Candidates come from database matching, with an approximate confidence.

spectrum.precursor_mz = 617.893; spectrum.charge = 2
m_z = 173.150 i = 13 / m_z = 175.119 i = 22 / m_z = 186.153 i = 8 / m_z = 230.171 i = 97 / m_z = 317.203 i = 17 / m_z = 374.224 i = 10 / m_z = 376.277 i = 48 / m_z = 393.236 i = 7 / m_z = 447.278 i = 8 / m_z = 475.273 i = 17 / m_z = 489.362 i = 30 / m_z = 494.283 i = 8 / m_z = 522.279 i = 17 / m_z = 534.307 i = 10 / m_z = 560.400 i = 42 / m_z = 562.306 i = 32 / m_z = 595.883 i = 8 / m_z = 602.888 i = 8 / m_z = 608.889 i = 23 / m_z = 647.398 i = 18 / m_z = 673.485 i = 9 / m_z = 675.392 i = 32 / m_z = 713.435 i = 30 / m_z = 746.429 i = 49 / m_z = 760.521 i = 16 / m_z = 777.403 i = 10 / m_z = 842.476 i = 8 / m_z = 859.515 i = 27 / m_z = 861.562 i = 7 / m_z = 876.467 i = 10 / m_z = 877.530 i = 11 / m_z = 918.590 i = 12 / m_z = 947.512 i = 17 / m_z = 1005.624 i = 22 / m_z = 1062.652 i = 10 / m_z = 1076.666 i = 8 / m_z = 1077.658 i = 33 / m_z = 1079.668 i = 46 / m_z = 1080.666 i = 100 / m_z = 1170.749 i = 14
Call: [TMT6plex]-SGTSIALK[TMT6plex]
Confidence in the match: very strong, 99%
Modifications: a TMT 6/10/11-plex tag on the N-terminus and a TMT 6/10/11-plex tag on K8
Molecular formula: C49[13C]8H101N11[15N]2O16
Intensity explained: 55%
Bonds covered: 7 of 7
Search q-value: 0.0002
Source protein: Protein diaphanous homolog 1 (DIAPH1, A0A8C0M2C3)
Taxon: Canis lupus
Precursor neutral mass: 1233.771 Da
Stretches of unproven order: none
Fragment annotation: tag ion 230.171 | b1 317.203 | b2 374.224 | y1 376.277 | a3 447.278 | b3 475.273 | y2 489.362 | a4 534.307 | y3 560.400 | b4 562.306 | parent-H2O(2+) 608.889 | a5 647.398 | y4 673.485 | b5 675.392 | b6 746.429 | y5 760.521 | b7 859.515 | y6 861.562 | y7 918.590

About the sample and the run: The specimen is from Canis lupus familiaris. Sample conditions: strain: MDCK-II. Protease: trypsin. Tandem mass spectra were obtained on Orbitrap Fusion Lumos.